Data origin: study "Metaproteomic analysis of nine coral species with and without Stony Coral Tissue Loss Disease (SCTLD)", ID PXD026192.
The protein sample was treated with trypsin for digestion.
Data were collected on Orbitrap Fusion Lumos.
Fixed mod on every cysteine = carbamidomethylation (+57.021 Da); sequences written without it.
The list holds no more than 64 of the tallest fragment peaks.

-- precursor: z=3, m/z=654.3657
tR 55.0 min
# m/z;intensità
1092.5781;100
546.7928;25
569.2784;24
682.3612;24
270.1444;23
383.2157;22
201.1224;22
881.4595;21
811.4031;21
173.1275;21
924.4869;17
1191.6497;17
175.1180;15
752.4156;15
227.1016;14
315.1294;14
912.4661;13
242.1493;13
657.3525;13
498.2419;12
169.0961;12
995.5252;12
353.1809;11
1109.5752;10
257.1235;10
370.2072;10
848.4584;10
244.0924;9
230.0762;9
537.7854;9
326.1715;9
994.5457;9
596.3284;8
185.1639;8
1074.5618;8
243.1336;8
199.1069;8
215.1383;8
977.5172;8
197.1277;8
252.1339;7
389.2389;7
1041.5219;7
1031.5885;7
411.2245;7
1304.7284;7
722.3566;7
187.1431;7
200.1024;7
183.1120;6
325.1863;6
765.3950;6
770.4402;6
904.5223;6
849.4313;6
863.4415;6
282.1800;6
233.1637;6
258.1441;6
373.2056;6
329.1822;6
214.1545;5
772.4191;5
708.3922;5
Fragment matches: internal PA (169.0961), a2 (173.1275), y1 (175.1180), b2-H2O (183.1120), internal VP (197.1277), b2 (201.1224), internal IQ-CO (214.1545), internal LE-CO (215.1383), internal IQ (242.1493), internal LE (243.1336), internal QQ (257.1235), b3-H2O (270.1444), internal PAL (282.1800), internal SIQ (329.1822), internal IQQ (370.2072), y3 (383.2157), internal PALE (411.2245), y4 (498.2419), y10-H2O++ (537.7854), y10++ (546.7928), y5 (569.2784), y11++ (596.3284), b6 (657.3525), y6 (682.3612), y13-NH3++ (708.3922), b7 (770.4402), y14-NH3++ (772.4191), y7 (811.4031), y8 (924.4869), y9-H2O (977.5172), y9 (995.5252), y10-H2O (1074.5618), y10 (1092.5781), y11 (1191.6497), y12 (1304.7284)
ID: ISSIQQIVPALELAN[Deamidated]AHR
Confidence: 99%
Modified residues: deamidation on N15
Molecular formula: C86H145N25O27
Monoisotopic mass: 1960.0742 Da
Backbone bonds with an ion: 12 of 17
Neutral mass: 1960.075 Da
Residues whose order the peaks leave open: I1-S2, S3-Q6, A16-H17